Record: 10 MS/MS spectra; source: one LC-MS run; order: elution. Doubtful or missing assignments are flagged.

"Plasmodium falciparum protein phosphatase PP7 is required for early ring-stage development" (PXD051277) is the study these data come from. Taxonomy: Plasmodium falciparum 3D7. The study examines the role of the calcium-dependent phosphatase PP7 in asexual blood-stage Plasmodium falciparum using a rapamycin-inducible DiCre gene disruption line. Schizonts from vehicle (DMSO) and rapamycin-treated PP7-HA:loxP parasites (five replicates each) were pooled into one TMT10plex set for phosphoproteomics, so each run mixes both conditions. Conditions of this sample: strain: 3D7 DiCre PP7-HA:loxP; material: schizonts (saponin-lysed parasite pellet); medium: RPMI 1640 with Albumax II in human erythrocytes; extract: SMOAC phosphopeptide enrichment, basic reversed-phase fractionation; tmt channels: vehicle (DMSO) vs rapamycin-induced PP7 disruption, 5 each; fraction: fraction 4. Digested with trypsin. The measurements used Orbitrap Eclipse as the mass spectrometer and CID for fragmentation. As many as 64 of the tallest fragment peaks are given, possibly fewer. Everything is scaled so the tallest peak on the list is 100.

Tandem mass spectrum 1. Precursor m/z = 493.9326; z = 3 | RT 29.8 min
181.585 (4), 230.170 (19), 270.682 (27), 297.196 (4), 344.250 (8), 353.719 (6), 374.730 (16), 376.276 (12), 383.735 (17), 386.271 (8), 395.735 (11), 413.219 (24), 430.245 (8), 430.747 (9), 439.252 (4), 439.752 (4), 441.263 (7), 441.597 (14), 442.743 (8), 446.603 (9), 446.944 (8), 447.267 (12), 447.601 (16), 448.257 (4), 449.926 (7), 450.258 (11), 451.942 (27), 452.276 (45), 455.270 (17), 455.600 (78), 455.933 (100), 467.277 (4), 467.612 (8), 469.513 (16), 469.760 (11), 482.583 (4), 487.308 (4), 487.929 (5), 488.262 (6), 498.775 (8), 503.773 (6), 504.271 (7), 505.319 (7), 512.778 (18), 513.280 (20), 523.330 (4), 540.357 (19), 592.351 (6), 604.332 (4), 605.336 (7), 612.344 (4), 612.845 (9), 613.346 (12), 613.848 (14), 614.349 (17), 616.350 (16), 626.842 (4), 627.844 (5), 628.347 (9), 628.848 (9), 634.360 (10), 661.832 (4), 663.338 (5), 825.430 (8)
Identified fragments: y(1) +K[TMT6plex] (376.276), y(2) +E (505.319), y(3) +E (634.360), y(4)++ +R (395.735), b(1) +[TMT6plex]-R (386.271), b(2) +H (523.330), y(2)-H2O (487.308), y(3)-H2O (616.350), y(5)-H3PO4++ (430.245), y(6)-H3PO4++ (498.775), b(3)-H3PO4 (592.351), b(4)-H3PO4++ (374.730), b(5)-H3PO4++ (439.252), b(6)-H3PO4++ (503.773), prec-H2O+++ (487.929), prec-NH3+++ (488.262), whole tag (230.170), y(5)-H3PO4++ 13C (430.747), b(5)-H3PO4++ 13C (439.752), b(6)-H3PO4++ 13C (504.271)
Sequence: [TMT6plex]-RHS[Phospho]REEK[TMT6plex] - 99%

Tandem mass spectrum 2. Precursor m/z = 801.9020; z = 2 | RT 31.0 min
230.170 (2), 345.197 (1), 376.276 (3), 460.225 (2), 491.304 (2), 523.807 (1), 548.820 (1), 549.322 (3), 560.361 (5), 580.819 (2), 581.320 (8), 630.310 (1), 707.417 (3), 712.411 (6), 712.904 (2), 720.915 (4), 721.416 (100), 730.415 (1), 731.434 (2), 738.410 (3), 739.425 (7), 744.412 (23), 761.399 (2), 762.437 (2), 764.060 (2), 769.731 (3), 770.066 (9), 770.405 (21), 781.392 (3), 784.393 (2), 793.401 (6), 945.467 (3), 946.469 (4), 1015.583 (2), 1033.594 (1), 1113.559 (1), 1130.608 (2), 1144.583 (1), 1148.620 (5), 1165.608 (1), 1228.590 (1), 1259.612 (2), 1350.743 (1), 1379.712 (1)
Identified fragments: y(1) +K[TMT6plex] (376.276), y(3) +PS (560.361), b(1) +[TMT6plex]-D (345.197), b(2) +D (460.225), y(8)-H3PO4++ (580.819), b(6)-H3PO4 (945.467), prec-NH3++ (793.401), whole tag (230.170)
Sequence: [TMT6plex]-DDRM[Oxidation]IS[Phospho]PSK[TMT6plex] - 90%

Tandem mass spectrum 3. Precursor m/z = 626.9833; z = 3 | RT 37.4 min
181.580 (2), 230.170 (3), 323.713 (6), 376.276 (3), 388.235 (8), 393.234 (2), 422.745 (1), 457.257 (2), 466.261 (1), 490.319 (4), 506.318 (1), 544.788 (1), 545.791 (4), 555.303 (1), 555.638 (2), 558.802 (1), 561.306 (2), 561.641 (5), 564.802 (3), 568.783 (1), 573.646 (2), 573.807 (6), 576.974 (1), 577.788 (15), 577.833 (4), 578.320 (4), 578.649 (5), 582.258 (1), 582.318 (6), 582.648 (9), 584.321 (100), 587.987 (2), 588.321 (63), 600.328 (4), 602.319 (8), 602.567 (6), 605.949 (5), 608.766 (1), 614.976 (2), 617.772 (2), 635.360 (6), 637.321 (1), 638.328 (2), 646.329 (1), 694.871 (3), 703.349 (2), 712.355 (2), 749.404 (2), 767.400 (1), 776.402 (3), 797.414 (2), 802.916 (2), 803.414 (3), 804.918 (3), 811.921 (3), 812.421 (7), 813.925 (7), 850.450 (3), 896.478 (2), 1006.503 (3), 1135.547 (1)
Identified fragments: y(1) +K[TMT6plex] (376.276), y(2) +N (490.319), y(3)++ +R (323.713), y(4)++ +E (388.235), b(1) +[TMT6plex]-Y (393.234), b(2) +I (506.318), b(3) +E (635.360), b(4) +N (749.404), b(5) +T (850.450), y(5)-H3PO4++ (422.745), y(6)-H3PO4++ (466.261), y(8)-H3PO4++ (573.807), y(9)-H3PO4++ (638.328), y(10)-H3PO4++ (694.871), b(7)-H3PO4 (1006.503), b(8)-H3PO4 (1135.547), b(9)-H3PO4++ (646.329), b(10)-H3PO4++ (703.349), whole tag (230.170)
Sequence: [TMT6plex]-YIENTSS[Phospho]ERNK[TMT6plex] - 95%; [TMT6plex]-YIENTS[Phospho]SERNK[TMT6plex] - 5%
Localization is not certain.

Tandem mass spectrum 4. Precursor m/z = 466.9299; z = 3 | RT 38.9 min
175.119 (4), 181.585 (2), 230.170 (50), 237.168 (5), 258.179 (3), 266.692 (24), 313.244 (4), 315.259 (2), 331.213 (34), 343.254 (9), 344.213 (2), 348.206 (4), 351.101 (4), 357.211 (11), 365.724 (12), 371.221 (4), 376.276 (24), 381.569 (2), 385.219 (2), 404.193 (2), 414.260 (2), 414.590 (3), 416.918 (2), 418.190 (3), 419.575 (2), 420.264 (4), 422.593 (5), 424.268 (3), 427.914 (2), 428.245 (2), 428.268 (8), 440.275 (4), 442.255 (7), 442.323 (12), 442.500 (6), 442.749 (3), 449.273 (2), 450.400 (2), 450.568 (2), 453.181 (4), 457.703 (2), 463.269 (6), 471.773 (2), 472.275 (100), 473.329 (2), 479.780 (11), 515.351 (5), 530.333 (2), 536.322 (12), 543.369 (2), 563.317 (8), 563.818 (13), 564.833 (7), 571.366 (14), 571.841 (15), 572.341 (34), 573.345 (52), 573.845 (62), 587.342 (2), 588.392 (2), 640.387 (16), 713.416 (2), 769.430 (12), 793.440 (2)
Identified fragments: y(1) +K[TMT6plex] (376.276), y(2)++ +R (266.692), y(3)++ +E (331.213), b(1) +[TMT6plex]-L (343.254), b(2) +V (442.323), b(3) +E (571.366), y(2)-NH3 (515.351), y(2)-NH3++ (258.179), y(4)-H3PO4++ (365.724), y(6)-H3PO4++ (479.780), b(4)-H3PO4 (640.387), b(5)-H3PO4 (769.430), b(6)-H3PO4++ (463.269), a(1) (315.259), a(3) (543.369), whole tag (230.170)
Sequence: [TMT6plex]-LVES[Phospho]ERK[TMT6plex] - 99%

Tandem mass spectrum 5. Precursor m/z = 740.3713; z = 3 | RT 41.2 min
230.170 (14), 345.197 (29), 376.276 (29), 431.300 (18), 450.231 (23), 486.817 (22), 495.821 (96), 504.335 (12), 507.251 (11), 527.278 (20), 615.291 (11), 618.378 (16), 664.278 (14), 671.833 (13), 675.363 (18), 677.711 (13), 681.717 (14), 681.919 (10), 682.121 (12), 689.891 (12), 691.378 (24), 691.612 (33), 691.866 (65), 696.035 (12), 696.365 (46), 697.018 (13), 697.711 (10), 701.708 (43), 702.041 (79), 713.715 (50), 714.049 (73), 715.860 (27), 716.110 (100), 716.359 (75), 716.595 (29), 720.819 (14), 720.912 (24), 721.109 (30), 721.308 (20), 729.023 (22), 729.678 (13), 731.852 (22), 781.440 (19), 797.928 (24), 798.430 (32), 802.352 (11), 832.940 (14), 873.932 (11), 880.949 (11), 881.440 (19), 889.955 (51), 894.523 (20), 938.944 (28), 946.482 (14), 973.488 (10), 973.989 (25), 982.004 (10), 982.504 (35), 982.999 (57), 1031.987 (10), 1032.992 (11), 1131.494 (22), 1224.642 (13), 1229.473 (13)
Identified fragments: y(1) +K[TMT6plex] (376.276), y(3)++ +QK[TMT6plex] (431.300), y(4)++ +E (495.821), y(7)++ +C[Carbamidomethyl]LD (689.891), y(9)++ +SE (797.928), b(8) (1229.473), y(4)-H2O++ (486.817), b(3)-H3PO4 (527.278), b(8)-H3PO4 (1131.494), whole tag (230.170), y(9)++ 13C (798.430)
Sequence: [TMT6plex]-NNS[Phospho]SEC[Carbamidomethyl]LDEQK[TMT6plex]K[TMT6plex] - 90%; [TMT6plex]-NNSS[Phospho]EC[Carbamidomethyl]LDEQK[TMT6plex]K[TMT6plex] - 5%
Localization is not certain.

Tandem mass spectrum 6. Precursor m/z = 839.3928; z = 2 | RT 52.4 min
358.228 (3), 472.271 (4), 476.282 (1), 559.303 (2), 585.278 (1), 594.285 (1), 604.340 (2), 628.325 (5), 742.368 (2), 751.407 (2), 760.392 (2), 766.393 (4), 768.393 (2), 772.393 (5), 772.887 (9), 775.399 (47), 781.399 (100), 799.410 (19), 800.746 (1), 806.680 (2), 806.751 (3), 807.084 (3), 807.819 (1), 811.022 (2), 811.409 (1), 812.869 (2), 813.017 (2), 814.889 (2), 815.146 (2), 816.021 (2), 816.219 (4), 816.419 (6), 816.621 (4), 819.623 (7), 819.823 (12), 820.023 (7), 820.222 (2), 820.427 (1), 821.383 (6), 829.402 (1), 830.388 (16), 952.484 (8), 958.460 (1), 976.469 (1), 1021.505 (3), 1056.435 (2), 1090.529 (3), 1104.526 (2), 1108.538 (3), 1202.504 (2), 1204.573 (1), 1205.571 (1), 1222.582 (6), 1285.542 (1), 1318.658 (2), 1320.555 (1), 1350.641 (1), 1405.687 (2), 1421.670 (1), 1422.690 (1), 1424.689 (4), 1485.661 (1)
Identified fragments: y(4) (476.282), y(5) +Q (604.340), y(6) +F (751.407), y(8) +NS (952.484), y(11) +NSS[Phospho] (1320.555), b(1) +[TMT6plex]-Q (358.228), b(2) +N (472.271), b(3) +S (559.303), b(8) (1202.504), y(7)-H2O (820.427), y(9)-H3PO4 (1021.505), y(10)-H3PO4 (1108.538), y(11)-H3PO4 (1222.582), b(4)-H3PO4 (628.325), b(5)-H3PO4 (742.368), b(6)-H3PO4 (829.402), b(7)-H3PO4 (976.469), b(7)-H2O (1056.435), b(8)-H3PO4 (1104.526), b(9)-H3PO4 (1205.571), b(9)-H2O (1285.542), b(10)-H3PO4 (1318.658), b(11)-H3PO4 (1405.687), b(11)-H2O (1485.661), prec-H2O++ (830.388)
Sequence: [TMT6plex]-QNSS[Phospho]NSFQTLSR - 95%

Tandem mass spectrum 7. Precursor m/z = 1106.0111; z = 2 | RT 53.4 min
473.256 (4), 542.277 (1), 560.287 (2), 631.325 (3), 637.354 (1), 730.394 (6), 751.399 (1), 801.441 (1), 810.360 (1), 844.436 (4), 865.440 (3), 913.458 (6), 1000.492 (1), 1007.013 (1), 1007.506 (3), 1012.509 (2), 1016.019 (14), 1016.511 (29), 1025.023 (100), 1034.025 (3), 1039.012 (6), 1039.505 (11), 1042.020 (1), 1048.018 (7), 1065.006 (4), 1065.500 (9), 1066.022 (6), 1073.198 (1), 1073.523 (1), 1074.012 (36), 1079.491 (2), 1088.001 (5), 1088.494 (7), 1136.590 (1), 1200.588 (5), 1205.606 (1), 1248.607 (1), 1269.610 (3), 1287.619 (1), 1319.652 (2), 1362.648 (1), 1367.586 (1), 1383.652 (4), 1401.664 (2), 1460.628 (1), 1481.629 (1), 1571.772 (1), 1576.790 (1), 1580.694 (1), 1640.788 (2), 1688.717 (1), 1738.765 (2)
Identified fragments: y(3) +NM[Oxidation]K[TMT6plex] (637.354), y(4) +N (751.399), y(5) +N (865.440), y(6) +F (1012.509), y(8) +ST (1200.588), y(9) +S[Phospho] (1367.586), y(10) +N (1481.629), y(11) +V (1580.694), y(13) +SA (1738.765), b(2) +[TMT6plex]-NE (473.256), b(3) +S (560.287), b(4) +A (631.325), b(5) +V (730.394), b(6) +N (844.436), b(11) (1460.628), b(13) +NN (1688.717), y(5)-CH4SO (801.441), y(8)-CH4SO (1136.590), y(9)-H3PO4 (1269.610), y(10)-H3PO4 (1383.652), y(13)-H3PO4 (1640.788), b(3)-H2O (542.277), b(7)-H3PO4 (913.458), b(8)-H3PO4 (1000.492), b(10)-H3PO4 (1248.607), b(11)-H3PO4 (1362.648), prec-CH4SO++ (1074.012)
Sequence: [TMT6plex]-NESAVNS[Phospho]STFNNNM[Oxidation]K[TMT6plex] - 98%

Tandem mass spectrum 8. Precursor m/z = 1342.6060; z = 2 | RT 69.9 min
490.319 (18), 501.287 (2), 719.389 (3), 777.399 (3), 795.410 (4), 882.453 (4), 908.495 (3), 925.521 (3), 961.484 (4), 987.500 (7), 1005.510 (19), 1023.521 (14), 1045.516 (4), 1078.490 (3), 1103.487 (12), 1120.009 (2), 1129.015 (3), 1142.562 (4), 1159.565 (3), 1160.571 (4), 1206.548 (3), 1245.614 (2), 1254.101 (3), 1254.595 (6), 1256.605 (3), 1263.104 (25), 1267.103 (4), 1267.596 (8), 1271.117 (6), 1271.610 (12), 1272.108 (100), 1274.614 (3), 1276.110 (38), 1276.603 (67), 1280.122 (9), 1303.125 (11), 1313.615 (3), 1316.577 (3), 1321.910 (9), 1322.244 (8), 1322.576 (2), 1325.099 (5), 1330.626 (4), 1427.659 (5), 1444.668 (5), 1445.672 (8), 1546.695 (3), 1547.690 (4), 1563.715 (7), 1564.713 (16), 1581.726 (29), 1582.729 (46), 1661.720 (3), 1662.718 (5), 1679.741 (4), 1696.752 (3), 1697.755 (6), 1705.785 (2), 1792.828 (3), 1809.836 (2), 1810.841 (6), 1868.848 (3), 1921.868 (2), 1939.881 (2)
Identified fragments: y(2) +NK[TMT6plex] (490.319), y(4) +ND (719.389), y(5) +Y (882.453), y(6) +Y (1045.516), y(7) +N (1159.565), y(9) +GN (1330.626), y(10) +N (1444.668), y(11) +H (1581.726), y(12) +D (1696.752), y(13) +L (1809.836), b(7) (1103.487), y(11)-H2O (1563.715), y(11)-NH3 (1564.713), y(12)-NH3 (1679.741), y(14)-NH3 (1921.868), b(3)-H3PO4 (501.287), b(5)-H3PO4 (777.399), b(7)-H3PO4 (1005.510), b(8)-H3PO4 (1142.562), b(9)-H3PO4 (1256.605), y(7) 13C (1160.571), y(10) 13C (1445.672), y(11) 13C (1582.729), y(12) 13C (1697.755)
Sequence: [TMT6plex]-TTS[Phospho]FELDHNGNNYYNDNK[TMT6plex] - 45%; [TMT6plex]-T[Phospho]TSFELDHNGNNYYNDNK[TMT6plex] - 35%; [TMT6plex]-TT[Phospho]SFELDHNGNNYYNDNK[TMT6plex] - 15%
Localization is not certain.

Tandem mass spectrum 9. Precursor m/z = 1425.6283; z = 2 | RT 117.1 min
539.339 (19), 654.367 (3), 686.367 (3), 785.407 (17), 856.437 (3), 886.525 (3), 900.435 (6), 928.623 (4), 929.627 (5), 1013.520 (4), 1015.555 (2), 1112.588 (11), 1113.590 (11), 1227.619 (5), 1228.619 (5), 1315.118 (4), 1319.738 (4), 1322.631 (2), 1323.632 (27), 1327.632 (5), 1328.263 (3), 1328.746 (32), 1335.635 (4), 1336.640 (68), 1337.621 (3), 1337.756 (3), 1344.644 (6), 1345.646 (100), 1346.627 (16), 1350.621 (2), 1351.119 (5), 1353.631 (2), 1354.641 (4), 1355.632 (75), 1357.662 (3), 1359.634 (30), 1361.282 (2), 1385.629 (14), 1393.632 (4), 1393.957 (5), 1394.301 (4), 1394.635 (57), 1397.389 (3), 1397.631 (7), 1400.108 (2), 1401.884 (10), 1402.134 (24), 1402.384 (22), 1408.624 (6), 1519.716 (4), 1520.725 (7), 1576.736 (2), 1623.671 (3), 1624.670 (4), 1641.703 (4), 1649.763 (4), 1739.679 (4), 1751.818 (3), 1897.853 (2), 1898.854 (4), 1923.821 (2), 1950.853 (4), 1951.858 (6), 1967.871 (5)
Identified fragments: y(2) +YK[TMT6plex] (539.339), y(3) +D (654.367), y(4) +M (785.407), y(5) +D (900.435), y(6) +I (1013.520), y(7) +V (1112.588), y(8) +D (1227.619), y(10) +YE (1519.716), b(4) (686.367), b(6)-H3PO4 (856.437), b(15)-H3PO4 (1967.871), prec-CH4SO++ (1393.632), y(7) 13C (1113.590), y(8) 13C (1228.619)
Sequence: [TMT6plex]-VENNTS[Phospho]M[Oxidation]TEYEDVIDMDYK[TMT6plex] - 45%; [TMT6plex]-VENNT[Phospho]SM[Oxidation]TEYEDVIDMDYK[TMT6plex] - 20%; [TMT6plex]-VENNTSM[Oxidation]T[Phospho]EYEDVIDMDYK[TMT6plex] - 20%
Localization is not certain.

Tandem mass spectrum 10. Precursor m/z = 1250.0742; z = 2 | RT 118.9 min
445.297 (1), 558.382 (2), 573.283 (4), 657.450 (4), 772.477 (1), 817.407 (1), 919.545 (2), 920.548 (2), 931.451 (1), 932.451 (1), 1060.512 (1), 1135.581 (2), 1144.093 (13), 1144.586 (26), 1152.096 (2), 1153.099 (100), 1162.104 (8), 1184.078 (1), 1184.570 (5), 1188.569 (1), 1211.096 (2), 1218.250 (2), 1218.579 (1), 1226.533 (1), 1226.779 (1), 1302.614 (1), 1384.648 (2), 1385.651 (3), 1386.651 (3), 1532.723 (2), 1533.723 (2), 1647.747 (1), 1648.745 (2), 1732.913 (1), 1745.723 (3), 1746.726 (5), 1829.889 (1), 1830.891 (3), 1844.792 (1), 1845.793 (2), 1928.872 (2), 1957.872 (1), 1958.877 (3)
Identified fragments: b(3) +[TMT6plex]-NND (573.283), b(5) +ML (817.407), b(6) +N (931.451), y(2)-H3PO4 (445.297), y(3)-H3PO4 (558.382), y(4)-H3PO4 (657.450), y(5)-H3PO4 (772.477), y(6)-H3PO4 (919.545), b(10)-H3PO4 (1384.648), y(6)-H3PO4 13C (920.548), b(6) 13C (932.451)
Sequence: [TMT6plex]-NNDMLNQQNT[Phospho]FDVIS[Phospho]K[TMT6plex] - 90%